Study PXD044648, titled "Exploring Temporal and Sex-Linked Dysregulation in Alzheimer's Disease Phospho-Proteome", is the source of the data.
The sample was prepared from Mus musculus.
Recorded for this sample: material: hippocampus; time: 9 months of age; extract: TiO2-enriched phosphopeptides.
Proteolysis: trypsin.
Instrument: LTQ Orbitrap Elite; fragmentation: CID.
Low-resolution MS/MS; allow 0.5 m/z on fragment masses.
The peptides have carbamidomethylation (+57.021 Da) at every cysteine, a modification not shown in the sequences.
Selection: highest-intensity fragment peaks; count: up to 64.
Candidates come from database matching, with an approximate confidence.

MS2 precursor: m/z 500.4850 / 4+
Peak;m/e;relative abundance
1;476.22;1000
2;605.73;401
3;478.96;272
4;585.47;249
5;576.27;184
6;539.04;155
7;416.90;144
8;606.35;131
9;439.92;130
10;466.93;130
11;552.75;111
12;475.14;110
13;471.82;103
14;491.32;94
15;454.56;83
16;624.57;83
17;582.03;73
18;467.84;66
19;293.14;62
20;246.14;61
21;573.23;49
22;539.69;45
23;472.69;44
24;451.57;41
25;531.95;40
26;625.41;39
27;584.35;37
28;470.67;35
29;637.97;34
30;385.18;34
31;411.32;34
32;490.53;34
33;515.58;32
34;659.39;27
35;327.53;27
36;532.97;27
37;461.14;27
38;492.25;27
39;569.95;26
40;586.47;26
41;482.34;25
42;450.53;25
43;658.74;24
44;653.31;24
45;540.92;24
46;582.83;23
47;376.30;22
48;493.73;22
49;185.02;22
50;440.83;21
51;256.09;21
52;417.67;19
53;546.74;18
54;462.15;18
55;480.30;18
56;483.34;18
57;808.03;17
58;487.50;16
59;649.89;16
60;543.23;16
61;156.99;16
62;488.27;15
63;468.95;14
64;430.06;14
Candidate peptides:
1. SPAEAKS[+79.9663]PAEAKS[+79.9663]PIEVK | 99%
Elemental formula: C80H137N21O34P2
Precursor mass error: -0.2 ppm
Bond coverage: 6 of 17
Source protein: Neurofilament heavy polypeptide (Nefh, P19246)
Location: 751-768
Protein's organism: Mus musculus
Observed mass: 1997.911 Da
Residues the ladder does not order: S1-P2, A5-K6, S7-K12, S13-E16, V17-K18
Annotated peaks:
- 185.02: b2
- 246.14: y2
- 256.09: b3
- 385.18: b4
- 416.90: b12(3+) or y11(3+)
- 439.92: b13-98(3+) or y12-98(3+)
- 476.22: prec-98(4+)
- 539.04: y14(3+)
- 552.75: b16-98(3+)
- 584.35: b6
- 585.47: y5 or b16(3+)
- 605.73: y16(3+)
- 624.57: b12(2+)
- 653.31: b7-98
- 658.74: b13-98(2+)